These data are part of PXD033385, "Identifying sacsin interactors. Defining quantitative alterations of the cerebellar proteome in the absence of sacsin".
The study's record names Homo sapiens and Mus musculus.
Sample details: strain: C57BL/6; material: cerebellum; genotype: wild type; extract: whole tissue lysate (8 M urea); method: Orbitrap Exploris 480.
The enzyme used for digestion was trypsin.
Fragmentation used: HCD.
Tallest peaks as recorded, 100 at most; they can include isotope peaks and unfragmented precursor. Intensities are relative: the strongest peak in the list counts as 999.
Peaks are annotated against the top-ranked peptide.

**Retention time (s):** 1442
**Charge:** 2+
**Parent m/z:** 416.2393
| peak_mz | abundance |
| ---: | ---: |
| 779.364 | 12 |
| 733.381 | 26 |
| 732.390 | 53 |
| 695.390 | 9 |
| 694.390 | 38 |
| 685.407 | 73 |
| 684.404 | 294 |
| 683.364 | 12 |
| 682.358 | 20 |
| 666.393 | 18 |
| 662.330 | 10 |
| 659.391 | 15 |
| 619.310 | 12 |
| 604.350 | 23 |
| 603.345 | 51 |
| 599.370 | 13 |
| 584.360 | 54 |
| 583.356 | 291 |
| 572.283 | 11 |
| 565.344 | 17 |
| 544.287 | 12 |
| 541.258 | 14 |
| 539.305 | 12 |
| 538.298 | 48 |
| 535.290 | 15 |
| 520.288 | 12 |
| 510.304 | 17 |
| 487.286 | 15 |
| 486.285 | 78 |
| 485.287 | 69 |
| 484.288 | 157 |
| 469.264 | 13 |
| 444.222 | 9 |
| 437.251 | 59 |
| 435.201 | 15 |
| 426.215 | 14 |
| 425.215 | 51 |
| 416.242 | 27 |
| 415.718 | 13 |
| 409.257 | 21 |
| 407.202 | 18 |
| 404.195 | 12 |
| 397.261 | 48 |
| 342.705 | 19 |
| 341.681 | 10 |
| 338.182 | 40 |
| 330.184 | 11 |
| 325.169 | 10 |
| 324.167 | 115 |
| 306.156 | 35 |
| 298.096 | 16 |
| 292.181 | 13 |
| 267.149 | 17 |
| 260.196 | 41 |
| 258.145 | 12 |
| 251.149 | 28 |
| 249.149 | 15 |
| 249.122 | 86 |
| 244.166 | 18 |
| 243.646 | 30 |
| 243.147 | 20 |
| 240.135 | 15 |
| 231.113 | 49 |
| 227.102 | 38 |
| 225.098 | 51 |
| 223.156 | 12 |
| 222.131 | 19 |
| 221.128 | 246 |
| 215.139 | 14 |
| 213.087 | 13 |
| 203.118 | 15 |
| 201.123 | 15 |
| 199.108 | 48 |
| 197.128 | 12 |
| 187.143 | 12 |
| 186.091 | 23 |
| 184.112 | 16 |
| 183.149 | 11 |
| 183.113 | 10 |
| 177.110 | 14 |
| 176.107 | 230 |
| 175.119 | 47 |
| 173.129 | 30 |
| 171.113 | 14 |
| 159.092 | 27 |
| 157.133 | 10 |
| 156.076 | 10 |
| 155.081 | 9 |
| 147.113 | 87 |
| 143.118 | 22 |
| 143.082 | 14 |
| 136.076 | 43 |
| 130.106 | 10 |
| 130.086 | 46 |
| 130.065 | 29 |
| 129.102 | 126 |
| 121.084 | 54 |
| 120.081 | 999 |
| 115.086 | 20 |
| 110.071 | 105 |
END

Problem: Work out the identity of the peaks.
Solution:
- imm(H), 110.071
- imm(F), 120.081
- imm(F) iso1, 121.084
- y1-H2O, 129.102
- y1-NH3, 130.086
- y1-H2O iso1, 130.106
- y1, 147.113
- int(TV-CO), 173.129
- int(TV-H2O), 183.113
- int(TV), 201.123
- a2, 221.128
- a2 iso1, 222.131
- int(HI-CO), 223.156
- int(SH), 225.098
- b2-H2O, 231.113
- b2, 249.122
- int(HI), 251.149
- y2, 260.196
- y5++, 292.181
- int(VSH-H2O), 306.156
- int(VSH), 324.167
- int(VSH) iso1, 325.169
- b3-H2O, 330.184
- int(SHI), 338.182
- y6++, 342.705
- parent++, 416.242
- int(TVSH), 425.215
- int(TVSH) iso1, 426.215
- int(VSHI), 437.251
- y4, 484.288
- y4 iso1, 485.287
- a5, 544.287
- y5-H2O, 565.344
- b5, 572.283
- y5, 583.356
- y5 iso1, 584.360
- y6-H2O, 666.393
- y6, 684.404
- y6 iso1, 685.407

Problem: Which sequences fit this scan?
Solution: FTVSHIK [probable]; or FTVSHLK [unlikely]
Mass alone cannot separate the I and L versions.

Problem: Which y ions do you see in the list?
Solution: y1, y2, y4, y5 and y6.

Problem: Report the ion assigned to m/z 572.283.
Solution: The m/z 572.283 peak is b5, meaning the first 5 residues (FTVSH), charge 1+.

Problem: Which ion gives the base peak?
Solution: Identity of m/z 120.081: imm(F) - the immonium ion of phenylalanine.

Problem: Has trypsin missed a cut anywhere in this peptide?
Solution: None.